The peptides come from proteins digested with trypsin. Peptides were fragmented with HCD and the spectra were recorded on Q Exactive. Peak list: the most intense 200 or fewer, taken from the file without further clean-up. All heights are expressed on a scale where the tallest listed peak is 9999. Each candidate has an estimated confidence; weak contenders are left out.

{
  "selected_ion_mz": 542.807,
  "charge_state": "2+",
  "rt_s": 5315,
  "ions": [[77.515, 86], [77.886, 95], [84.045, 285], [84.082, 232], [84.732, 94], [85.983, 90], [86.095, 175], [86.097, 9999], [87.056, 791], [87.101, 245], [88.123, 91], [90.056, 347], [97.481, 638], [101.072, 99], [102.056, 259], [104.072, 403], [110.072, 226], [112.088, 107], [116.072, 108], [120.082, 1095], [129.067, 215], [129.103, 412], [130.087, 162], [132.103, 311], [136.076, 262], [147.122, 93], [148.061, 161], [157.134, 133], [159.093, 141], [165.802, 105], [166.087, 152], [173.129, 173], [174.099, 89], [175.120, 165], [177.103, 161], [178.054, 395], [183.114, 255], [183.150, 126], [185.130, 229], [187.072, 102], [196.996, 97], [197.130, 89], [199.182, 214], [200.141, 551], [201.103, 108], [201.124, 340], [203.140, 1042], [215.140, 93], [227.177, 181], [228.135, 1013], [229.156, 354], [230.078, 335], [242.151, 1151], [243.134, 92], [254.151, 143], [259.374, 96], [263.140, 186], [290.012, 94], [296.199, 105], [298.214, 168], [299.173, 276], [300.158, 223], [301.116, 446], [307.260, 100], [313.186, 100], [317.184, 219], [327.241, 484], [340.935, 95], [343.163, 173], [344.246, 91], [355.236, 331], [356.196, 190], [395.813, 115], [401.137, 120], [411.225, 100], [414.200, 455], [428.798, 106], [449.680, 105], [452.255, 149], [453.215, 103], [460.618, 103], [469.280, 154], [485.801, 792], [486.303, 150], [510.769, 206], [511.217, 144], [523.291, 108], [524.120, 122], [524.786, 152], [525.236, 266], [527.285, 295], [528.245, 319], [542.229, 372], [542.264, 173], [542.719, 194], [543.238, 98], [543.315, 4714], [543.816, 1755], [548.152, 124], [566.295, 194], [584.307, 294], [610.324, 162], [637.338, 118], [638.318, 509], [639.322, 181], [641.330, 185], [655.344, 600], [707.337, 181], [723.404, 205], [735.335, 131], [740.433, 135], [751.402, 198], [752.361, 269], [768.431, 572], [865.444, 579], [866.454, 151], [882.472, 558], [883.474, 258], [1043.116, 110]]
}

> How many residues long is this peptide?
The peptide is 11 residues long.

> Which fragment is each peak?
L/I immonium = 86.10, N immonium = 87.06, L/I immonium M+1 = 87.10, y1 = 90.06, a2 = 101.07, b2 = 129.07, y2-H2O = 185.13, internal-DA = 187.07, internal-LL-CO = 199.18, internal-LN-CO = 200.14, y2 = 203.14, internal-LL = 227.18, internal-LN = 228.14, internal-ND = 230.08, b3 = 242.15, y3-H2O = 299.17, y3-NH3 = 300.16, internal-NDA = 301.12, y3 = 317.18, a4 = 327.24, internal-LND = 343.16, b4 = 355.24, internal-LNDA = 414.20, b5-NH3 = 452.26, b5 = 469.28, b6-H2O = 566.30, b6 = 584.31, b7-H2O = 637.34, b7-NH3 = 638.32, b7-NH3 M+1 = 639.32, b7 = 655.34, a8 = 740.43, b8-NH3 = 751.40, b8 = 768.43, b9-NH3 = 865.44, b9-NH3 M+1 = 866.45, b9 = 882.47, b9 M+1 = 883.47

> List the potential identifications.
AGLLNDALNLA [99%]

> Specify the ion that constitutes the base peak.
The m/z 86.097 peak is L/I immonium, meaning the immonium ion of leucine or isoleucine.